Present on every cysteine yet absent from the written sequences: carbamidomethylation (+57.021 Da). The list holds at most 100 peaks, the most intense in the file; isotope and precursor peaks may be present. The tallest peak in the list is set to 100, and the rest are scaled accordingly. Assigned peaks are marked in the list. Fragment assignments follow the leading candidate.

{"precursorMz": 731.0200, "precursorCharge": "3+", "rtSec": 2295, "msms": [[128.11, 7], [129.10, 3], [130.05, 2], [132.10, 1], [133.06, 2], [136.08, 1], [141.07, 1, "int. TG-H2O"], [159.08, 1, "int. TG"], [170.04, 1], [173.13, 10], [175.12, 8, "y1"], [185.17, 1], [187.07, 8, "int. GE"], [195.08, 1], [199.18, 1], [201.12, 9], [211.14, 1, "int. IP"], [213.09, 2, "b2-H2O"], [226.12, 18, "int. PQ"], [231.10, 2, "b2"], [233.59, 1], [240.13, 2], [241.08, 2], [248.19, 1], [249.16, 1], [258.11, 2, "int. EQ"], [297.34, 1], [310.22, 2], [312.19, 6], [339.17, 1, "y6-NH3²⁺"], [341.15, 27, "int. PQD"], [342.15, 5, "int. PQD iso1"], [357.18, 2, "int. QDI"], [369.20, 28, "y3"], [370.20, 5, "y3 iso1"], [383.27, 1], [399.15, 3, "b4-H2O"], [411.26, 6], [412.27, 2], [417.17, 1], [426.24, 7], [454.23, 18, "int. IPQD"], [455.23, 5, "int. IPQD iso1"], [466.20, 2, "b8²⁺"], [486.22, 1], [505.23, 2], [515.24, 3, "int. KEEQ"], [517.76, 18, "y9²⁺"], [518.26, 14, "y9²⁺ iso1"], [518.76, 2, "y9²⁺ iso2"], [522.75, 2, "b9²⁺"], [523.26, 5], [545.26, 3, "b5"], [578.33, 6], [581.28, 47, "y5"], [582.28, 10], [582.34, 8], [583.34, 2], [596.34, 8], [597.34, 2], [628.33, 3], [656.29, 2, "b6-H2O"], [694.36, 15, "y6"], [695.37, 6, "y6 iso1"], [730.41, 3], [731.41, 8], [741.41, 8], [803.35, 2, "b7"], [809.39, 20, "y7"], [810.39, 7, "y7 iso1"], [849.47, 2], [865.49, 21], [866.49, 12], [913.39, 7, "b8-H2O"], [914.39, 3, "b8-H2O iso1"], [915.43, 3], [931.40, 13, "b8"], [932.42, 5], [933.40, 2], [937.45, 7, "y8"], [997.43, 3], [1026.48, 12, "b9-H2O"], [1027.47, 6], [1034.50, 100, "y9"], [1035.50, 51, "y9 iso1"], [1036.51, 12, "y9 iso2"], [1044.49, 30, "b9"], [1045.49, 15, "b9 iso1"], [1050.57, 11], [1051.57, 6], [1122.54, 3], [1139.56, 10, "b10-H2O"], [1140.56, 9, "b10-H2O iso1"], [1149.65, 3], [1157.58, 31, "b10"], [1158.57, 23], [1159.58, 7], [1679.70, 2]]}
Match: ETGEKEEQLIPQDIPDGHR (prob. 90%)
Elemental formula: C92H147N27O35 | Monoisotopic mass: 2190.0553 Da | Error: -7.8 ppm | Cleavages seen: 12 of 18 | Protein: Protein FAM117B (FAM117B, Q6P1L5) | Location: 359-377 | Neutral mass: 2190.038 Da

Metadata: Taxon: Homo sapiens. Cleaved with trypsin. For these spectra the fragmentation method was HCD.